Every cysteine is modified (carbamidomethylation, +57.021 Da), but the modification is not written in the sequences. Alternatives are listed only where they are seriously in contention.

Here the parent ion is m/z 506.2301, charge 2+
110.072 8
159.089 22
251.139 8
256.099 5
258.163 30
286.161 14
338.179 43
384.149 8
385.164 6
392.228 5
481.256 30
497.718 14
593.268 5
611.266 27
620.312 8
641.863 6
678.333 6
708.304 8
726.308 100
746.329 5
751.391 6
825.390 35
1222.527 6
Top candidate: WVDGTDYR
Confidence: 0.90
Competing matches: none
Modified residues: none
Elemental formula: C45H62N12O15
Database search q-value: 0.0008
From protein: Asialoglycoprotein receptor 2 (Asgr2, P24721)
Precursor neutral mass: 1010.446 Da
Explained peaks:
110.072 8 ?
159.089 22 immonium W
251.139 8 ?
256.099 5 ?
258.163 30 a2
286.161 14 ?
338.179 43 y2
384.149 8 ?
385.164 6 ?
392.228 5 ?
481.256 30 ?
497.718 14 p-NH3++
593.268 5 y5-H2O
611.266 27 ?
620.312 8 ?
641.863 6 ?
678.333 6 ?
708.304 8 y6-H2O
726.308 100 y6
746.329 5 ?
751.391 6 ?
825.390 35 y7
1222.527 6 ?

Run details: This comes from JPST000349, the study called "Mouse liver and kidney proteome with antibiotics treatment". The analysed material came from Mus musculus. Recorded for this sample: material: liver. Proteins were digested with trypsin. Note that the instrument was TripleTOF 5600.